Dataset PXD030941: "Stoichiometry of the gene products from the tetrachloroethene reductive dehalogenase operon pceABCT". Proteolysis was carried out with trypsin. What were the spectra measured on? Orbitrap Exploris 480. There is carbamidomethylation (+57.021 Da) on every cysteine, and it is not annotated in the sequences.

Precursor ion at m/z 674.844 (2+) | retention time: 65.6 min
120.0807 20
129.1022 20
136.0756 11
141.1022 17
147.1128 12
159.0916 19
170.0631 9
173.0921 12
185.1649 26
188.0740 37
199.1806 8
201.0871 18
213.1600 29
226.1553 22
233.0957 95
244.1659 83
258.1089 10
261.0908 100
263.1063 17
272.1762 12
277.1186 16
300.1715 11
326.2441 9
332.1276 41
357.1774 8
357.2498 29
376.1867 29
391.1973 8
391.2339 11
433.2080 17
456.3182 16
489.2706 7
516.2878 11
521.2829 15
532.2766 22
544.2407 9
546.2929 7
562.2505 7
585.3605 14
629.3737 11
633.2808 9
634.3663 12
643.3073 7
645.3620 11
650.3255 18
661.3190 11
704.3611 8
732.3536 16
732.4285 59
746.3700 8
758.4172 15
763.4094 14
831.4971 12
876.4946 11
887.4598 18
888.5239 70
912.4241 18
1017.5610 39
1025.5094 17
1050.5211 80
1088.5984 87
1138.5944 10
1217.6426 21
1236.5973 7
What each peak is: 147.11 [y1], 244.17 [y2], 357.25 [y3], 456.32 [y4], 585.36 [y5], 732.43 [y6], 831.50 [y7], 888.52 [y8], 1017.56 [y9], 1088.60 [y10], 1217.64 [y11], 261.09 [b2], 332.13 [b3], 129.10 [y1-H2O], 226.16 [y2-H2O], 233.10 [a2], 173.09 [internal EA-CO], 185.16 [internal VL-CO], 201.09 [internal EA], 213.16 [internal VL], 258.11 [internal AEG], 277.12 [internal FE], 357.18 [internal AEGV], 376.19 [internal VFE], 433.21 [internal EGVF], 489.27 [internal FEVL], 120.08 [imm. F]
ID: MEAEGVFEVLPK
Est. probability: 0.99
Modified residues: none
Calculated mass: 1347.6744 Da
Explained intensity: 63%
Cleavages seen: 11 of 11